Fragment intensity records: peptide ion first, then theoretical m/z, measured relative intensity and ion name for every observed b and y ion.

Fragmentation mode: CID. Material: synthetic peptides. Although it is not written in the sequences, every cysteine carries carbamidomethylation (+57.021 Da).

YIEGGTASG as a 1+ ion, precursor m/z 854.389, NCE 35
277.155 / 2 (b2)
392.178 / 2 (y5)
406.197 / 7 (b3)
449.199 / 28 (y6)
463.219 / 7 (b4)
520.240 / 11 (b5)
578.242 / 59 (y7)
621.288 / 41 (b6)
691.326 / 7 (y8)
692.325 / 100 (b7)
779.357 / 72 (b8)

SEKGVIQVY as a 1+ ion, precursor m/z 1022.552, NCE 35
402.198 / 2 (b4)
501.267 / 18 (b5)
522.292 / 1 (y4)
614.351 / 39 (b6)
678.382 / 2 (y6)
742.409 / 25 (b7)
806.477 / 29 (y7)
841.478 / 100 (b8)

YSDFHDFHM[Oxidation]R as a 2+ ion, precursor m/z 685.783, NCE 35
251.103 / 3 (b2)
322.154 / 13 (y2)
325.632 / 3 (b5^2)
366.130 / 21 (b3)
383.146 / 2 (b6^2)
429.687 / 27 (y6^2)
459.213 / 21 (y3)
503.222 / 100 (y7^2)
513.198 / 8 (b4)
560.735 / 50 (y8^2)
598.727 / 2 (b9^2)
604.251 / 32 (y9^2)
606.282 / 60 (y4)
650.257 / 47 (b5)
721.309 / 73 (y5)
765.284 / 50 (b6)
858.368 / 56 (y6)
912.352 / 24 (b7)
1005.436 / 10 (y7)
1049.411 / 18 (b8)
1120.463 / 5 (y8)
1196.447 / 8 (b9)

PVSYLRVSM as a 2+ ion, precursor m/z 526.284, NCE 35
197.128 / 19 (b2)
237.090 / 4 (y2)
284.160 / 6 (b3)
336.159 / 1 (y3)
358.708 / 4 (b6^2)
408.242 / 4 (b7^2)
447.224 / 3 (b4)
451.758 / 30 (b8^2)
492.260 / 9 (y4)
560.308 / 2 (b5)
605.344 / 13 (y5)
716.409 / 4 (b6)
768.407 / 12 (y6)
815.477 / 6 (b7)
855.439 / 100 (y7)
902.509 / 11 (b8)
954.508 / 7 (y8)

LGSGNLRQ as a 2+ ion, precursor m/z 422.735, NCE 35
147.076 / 42 (y1)
171.113 / 38 (b2)
258.145 / 16 (b3)
265.656 / 4 (y4^2)
294.167 / 2 (y5^2)
303.178 / 49 (y2)
315.166 / 5 (b4)
337.683 / 58 (y6^2)
349.701 / 7 (b7^2)
366.193 / 24 (y7^2)
416.262 / 56 (y3)
429.209 / 4 (b5)
530.305 / 31 (y4)
542.293 / 9 (b6)
587.326 / 44 (y5)
674.358 / 100 (y6)
698.394 / 78 (b7)
731.379 / 62 (y7)

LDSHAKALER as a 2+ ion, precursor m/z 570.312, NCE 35
175.119 / 3 (y1)
304.162 / 2 (y2)
412.741 / 12 (y7^2)
417.246 / 5 (y3)
418.735 / 1 (b8^2)
453.209 / 5 (b4)
456.257 / 100 (y8^2)
488.283 / 17 (y4)
513.770 / 8 (y9^2)
524.246 / 13 (b5)
616.378 / 20 (y5)
652.341 / 3 (b6)
687.415 / 29 (y6)
723.378 / 2 (b7)
824.474 / 2 (y7)
836.462 / 1 (b8)
911.506 / 3 (y8)
965.505 / 7 (b9)

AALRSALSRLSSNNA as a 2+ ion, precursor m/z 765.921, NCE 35
385.730 / 1 (b8^2)
412.267 / 10 (b4)
463.780 / 11 (b9^2)
481.257 / 1 (y9^2)
499.299 / 4 (b5)
516.775 / 1 (y10^2)
520.322 / 4 (b10^2)
563.838 / 4 (b11^2)
570.336 / 7 (b6)
605.289 / 5 (y6)
607.354 / 4 (b12^2)
638.342 / 12 (y12^2)
664.376 / 27 (b13^2)
683.420 / 11 (b7)
694.884 / 8 (y13^2)
721.397 / 71 (b14^2)
730.402 / 100 (y14^2)
770.452 / 2 (b8)
848.422 / 8 (y8)
926.553 / 4 (b9)
961.506 / 10 (y9)
1032.543 / 10 (y10)
1119.575 / 25 (y11)

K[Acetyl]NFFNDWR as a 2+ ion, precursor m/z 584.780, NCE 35
175.119 / 6 (y1)
285.156 / 37 (b2)
290.150 / 1 (b4^2)
295.638 / 4 (y4^2)
347.171 / 1 (b5^2)
361.198 / 100 (y2)
369.172 / 3 (y5^2)
404.685 / 4 (b6^2)
432.224 / 55 (b3)
442.706 / 2 (y6^2)
476.225 / 28 (y3)
497.725 / 8 (b7^2)
499.728 / 22 (y7^2)
579.293 / 2 (b4)
590.268 / 12 (y4)
693.336 / 10 (b5)
737.337 / 73 (y5)
808.362 / 50 (b6)
884.405 / 90 (y6)
994.442 / 7 (b7)
998.448 / 13 (y7)